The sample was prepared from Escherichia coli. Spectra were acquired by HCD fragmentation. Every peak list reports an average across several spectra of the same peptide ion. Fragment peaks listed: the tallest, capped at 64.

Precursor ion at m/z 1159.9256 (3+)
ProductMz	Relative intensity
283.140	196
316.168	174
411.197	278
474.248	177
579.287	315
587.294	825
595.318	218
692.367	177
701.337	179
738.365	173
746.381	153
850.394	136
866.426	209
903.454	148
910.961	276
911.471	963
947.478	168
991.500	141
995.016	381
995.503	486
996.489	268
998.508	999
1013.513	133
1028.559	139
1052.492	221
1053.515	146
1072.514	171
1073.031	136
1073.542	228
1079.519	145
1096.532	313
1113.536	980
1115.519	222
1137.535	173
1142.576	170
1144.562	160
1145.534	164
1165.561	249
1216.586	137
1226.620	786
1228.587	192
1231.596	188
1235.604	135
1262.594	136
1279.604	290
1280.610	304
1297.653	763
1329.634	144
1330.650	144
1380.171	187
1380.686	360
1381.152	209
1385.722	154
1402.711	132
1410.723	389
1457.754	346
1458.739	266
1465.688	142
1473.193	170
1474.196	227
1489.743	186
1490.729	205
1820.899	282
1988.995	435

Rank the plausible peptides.
AMIFFQQEGLNPLPAPANQLAIDSPLNPWER 90%

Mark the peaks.
y8	998.508
y9	1113.536
y7	911.471
y4	587.294
y10	1226.620
y11	1297.653
y18++ iso1	995.503
y18	1988.995
y12	1410.723
y18++	995.016
PAPANQ internal	579.287
y11-NH3	1280.610
b11	1279.604
y16	1820.899
PANQ internal	411.197
y16++	910.961
b10	1165.561
b9	1052.492
PANQLA internal	595.318
b7	866.426
b13 iso1	1490.729
PAN internal	283.140
b13	1489.743
y5	701.337
b3	316.168
b6	738.365
b11-NH3	1262.594

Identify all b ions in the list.
b3, b6, b7, b9, b10, b11 and b13.

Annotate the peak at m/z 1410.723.
The ion y12 accounts for m/z 1410.723: the last 12 residues (LAIDSPLNPWER), charge 1+.